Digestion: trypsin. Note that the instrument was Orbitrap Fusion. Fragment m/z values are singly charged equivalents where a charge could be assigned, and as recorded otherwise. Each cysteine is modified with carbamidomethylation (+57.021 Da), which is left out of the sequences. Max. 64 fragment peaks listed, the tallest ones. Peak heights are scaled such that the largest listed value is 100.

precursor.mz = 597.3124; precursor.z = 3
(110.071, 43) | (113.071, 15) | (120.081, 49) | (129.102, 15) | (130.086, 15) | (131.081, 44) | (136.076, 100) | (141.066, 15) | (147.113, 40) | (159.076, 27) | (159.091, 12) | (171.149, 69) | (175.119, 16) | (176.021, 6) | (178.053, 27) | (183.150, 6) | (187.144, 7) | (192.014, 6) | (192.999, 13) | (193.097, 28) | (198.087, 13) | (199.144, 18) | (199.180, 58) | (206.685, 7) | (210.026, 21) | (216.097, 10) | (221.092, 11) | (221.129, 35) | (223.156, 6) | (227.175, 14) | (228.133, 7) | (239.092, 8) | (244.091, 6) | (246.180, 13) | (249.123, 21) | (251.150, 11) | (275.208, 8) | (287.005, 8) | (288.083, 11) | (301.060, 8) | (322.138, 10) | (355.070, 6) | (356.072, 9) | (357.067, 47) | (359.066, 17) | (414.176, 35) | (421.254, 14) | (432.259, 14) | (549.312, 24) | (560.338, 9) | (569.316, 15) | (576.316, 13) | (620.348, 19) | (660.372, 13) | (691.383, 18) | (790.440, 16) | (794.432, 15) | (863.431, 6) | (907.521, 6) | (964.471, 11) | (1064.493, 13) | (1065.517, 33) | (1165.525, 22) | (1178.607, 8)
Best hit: VVFEHITTGDAAQFVR
Estimated probability: 99%
Calculated mass: 1788.9159 Da
Error: -0.3 ppm
Explained intensity: 30%
Bond coverage: 10 of 15
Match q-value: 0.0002
Residues the ladder does not order: F3-H5, G9-D10, F14-V15
Fragment matches:
* 110.071 = immonium H
* 120.081 = immonium F
* 171.149 = a2
* 175.119 = y1
* 199.144 = b2
* 244.091 = int(GDA)
* 414.176 = int(FEH)
* 421.254 = y3
* 549.312 = y4
* 620.348 = y5
* 691.383 = y6
* 863.431 = y8
* 964.471 = y9
* 1065.517 = y10
* 1178.607 = y11